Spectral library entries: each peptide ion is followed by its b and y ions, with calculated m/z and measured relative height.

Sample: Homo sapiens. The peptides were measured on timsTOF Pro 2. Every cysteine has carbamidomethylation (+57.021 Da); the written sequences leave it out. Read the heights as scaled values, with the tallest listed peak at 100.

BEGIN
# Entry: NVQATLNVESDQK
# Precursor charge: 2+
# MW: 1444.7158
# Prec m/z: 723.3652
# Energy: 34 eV
275.171 55 y2+, 342.177 100 b3+, 390.198 22 y3+, 413.214 44 b4+, 477.230 9 y4+, 514.262 32 b5+, 606.273 55 y5+, 627.346 38 b6+, 705.341 38 y6+, 741.389 30 b7+,
819.384 55 y7+, 840.457 39 b8+, 932.468 62 y8+, 1033.516 50 y9+, 1056.532 46 b10+, 1104.553 45 y10+, 1171.559 21 b11+, 1232.612 51 y11+, 1299.618 66 b12+
END

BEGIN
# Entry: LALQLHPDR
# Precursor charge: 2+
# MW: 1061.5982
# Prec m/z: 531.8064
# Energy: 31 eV
298.213 11 b3+, 387.199 89 y3+, 426.271 28 b4+, 524.258 100 y4+, 539.355 20 b5+, 637.342 81 y5+, 676.414 17 b6+, 765.400 52 y6+, 878.484 23 y7+, 888.494 6 b8+,
949.521 21 y8+
END

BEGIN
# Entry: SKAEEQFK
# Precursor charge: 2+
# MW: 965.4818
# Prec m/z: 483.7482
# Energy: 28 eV
216.134 13 b2+, 287.171 7 b3+, 294.181 18 y2+, 545.257 2 b5+, 551.282 19 y4+, 673.315 7 b6+, 680.325 30 y5+, 751.362 100 y6+, 820.384 11 b7+, 879.457 10 y7+
END

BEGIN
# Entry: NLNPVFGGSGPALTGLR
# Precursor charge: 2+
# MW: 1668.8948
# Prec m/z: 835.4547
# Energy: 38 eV
228.134 52 b2+, 342.177 45 b3+, 345.224 38 y3+, 439.230 28 b4+, 446.272 60 y4+, 538.298 100 b5+, 559.356 17 y5+, 630.393 30 y6+, 685.367 64 b6+, 727.446 46 y7+,
742.388 58 b7+, 784.468 56 y8+, 799.410 26 b8+, 871.500 88 y9+, 886.442 34 b9+, 928.521 50 y10+, 943.463 7 b10+, 985.543 56 y11+, 1111.553 28 b12+, 1132.611 32 y12+,
1224.637 29 b13+, 1231.679 15 y13+, 1328.732 40 y14+, 1442.775 27 y15+
END

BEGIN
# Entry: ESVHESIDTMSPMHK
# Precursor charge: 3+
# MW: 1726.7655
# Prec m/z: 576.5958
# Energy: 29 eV
217.082 7 b2+, 284.172 37 y2+, 300.152 19 y5++, 335.146 21 b6++, 365.672 17 y6++, 391.688 26 b7++, 415.212 11 y3+, 416.196 18 y7++, 449.201 25 b8++, 453.209 13 b4+,
473.710 17 y8++, 499.725 17 b9++, 512.265 71 y4+, 530.252 18 y9++, 565.245 31 b10++, 573.768 16 y10++, 582.252 13 b5+, 599.297 100 y5+, 608.761 9 b11++, 638.289 20 y11++,
657.288 21 b12++, 669.284 25 b6+, 706.818 19 y12++, 730.337 31 y6+, 756.353 16 y13++, 782.368 32 b7+, 791.337 11 b14++, 799.869 12 y14++, 831.385 34 y7+, 897.395 41 b8+,
946.412 37 y8+, 998.443 19 b9+, 1059.496 12 y9+, 1129.483 6 b10+, 1146.528 6 y10+, 1216.515 11 b11+
END

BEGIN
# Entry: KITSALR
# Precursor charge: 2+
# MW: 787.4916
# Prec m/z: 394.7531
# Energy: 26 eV
288.203 15 y2+, 359.240 12 y3+, 446.272 27 y4+, 501.303 7 b5+, 547.320 100 y5+, 614.387 11 b6+, 660.404 68 y6+
END

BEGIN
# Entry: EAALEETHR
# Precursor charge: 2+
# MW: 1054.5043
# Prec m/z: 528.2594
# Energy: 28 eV
272.124 39 b3+, 312.178 63 y2+, 385.208 41 b4+, 413.226 39 y3+, 542.268 68 y4+, 643.293 66 b6+, 671.311 100 y5+, 744.341 22 b7+, 784.395 48 y6+, 855.432 55 y7+,
926.469 47 y8+
END

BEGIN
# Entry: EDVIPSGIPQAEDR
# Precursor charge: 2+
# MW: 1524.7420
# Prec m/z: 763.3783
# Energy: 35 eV
245.077 12 b2+, 290.146 9 y2+, 344.145 56 b3+, 457.229 16 b4+, 490.226 7 y4+, 554.282 7 b5+, 698.336 10 b7+, 715.337 31 y6+, 811.420 4 b8+, 828.421 7 y7+,
885.442 6 y8+, 908.472 9 b9+, 972.474 6 y9+, 1069.527 100 y10+, 1182.611 8 y11+, 1396.707 2 y13+
END

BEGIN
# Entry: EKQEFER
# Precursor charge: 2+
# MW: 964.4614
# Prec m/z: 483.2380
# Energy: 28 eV
304.162 7 y2+, 386.203 13 b3+, 451.230 16 y3+, 515.246 3 b4+, 580.273 45 y4+, 662.314 10 b5+, 708.331 100 y5+, 791.357 6 b6+, 836.426 11 y6+
END

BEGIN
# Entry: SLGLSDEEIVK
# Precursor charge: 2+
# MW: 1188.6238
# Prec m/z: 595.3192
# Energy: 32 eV
246.181 12 y2+, 258.145 16 b3+, 359.265 8 y3+, 371.229 7 b4+, 458.261 10 b5+, 488.308 6 y4+, 573.288 6 b6+, 617.350 13 y5+, 732.377 21 y6+, 819.409 96 y7+,
831.373 6 b8+, 932.494 21 y8+, 944.457 10 b9+, 989.515 100 y9+, 1043.526 8 b10+, 1102.599 7 y10+
END

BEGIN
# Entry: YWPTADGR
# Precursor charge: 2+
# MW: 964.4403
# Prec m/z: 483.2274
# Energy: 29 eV
232.140 10 y2+, 347.167 3 y3+, 350.150 6 b2+, 418.204 2 y4+, 519.252 12 y5+, 616.305 100 y6+, 619.287 2 b5+, 802.384 1 y7+
END

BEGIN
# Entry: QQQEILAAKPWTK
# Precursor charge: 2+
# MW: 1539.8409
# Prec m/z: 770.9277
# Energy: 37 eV
514.226 59 b4+, 531.293 94 y4+, 627.310 89 b5+, 659.388 18 y5+, 801.462 71 y7+, 914.546 78 y8+, 1027.630 100 y9+, 1156.672 54 y10+, 1293.695 13 b11+
END